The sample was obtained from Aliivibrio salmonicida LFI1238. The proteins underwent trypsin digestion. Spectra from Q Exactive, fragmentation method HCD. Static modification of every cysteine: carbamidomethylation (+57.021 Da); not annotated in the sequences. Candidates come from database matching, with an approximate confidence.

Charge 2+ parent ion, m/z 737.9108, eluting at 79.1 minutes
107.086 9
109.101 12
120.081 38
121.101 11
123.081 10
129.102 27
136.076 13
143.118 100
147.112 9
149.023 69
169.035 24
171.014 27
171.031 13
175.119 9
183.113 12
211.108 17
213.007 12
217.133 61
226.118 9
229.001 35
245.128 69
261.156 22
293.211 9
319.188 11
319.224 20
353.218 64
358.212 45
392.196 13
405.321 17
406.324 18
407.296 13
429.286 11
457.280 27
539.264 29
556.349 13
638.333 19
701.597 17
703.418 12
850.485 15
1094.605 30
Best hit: (pyro)-QVGIPFIVVFMNK
Estimated confidence: 0.99
Mods: cyclisation to pyroglutamate on the N-terminus
Molecular formula: C72H111N15O16S
Calculated monoisotopic mass: 1473.8054 Da
Precursor mass error: +1.1 ppm
Intensity explained: 33%
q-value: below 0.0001
Protein's organism: Aliivibrio salmonicida
Measured neutral mass: 1473.807 Da
Order taken from the database: Q1-V2, G3-I4, P5-F6, I7-V8
Peaks accounted for:
107.086 9 ?
109.101 12 ?
120.081 38 imm. F
121.101 11 ?
123.081 10 ?
129.102 27 y1-H2O
136.076 13 ?
143.118 100 ?
147.112 9 y1
149.023 69 ?
169.035 24 ?
171.014 27 ?
171.031 13 ?
175.119 9 ?
183.113 12 a2
211.108 17 b2
213.007 12 ?
217.133 61 ?
226.118 9 ?
229.001 35 ?
245.128 69 ?
261.156 22 y2
293.211 9 ?
319.188 11 ?
319.224 20 ?
353.218 64 ?
358.212 45 int IPF
392.196 13 y3
405.321 17 ?
406.324 18 ?
407.296 13 ?
429.286 11 ?
457.280 27 int PFIV
539.264 29 y4
556.349 13 int PFIVV
638.333 19 y5
701.597 17 ?
703.418 12 int PFIVVF
850.485 15 y7
1094.605 30 y9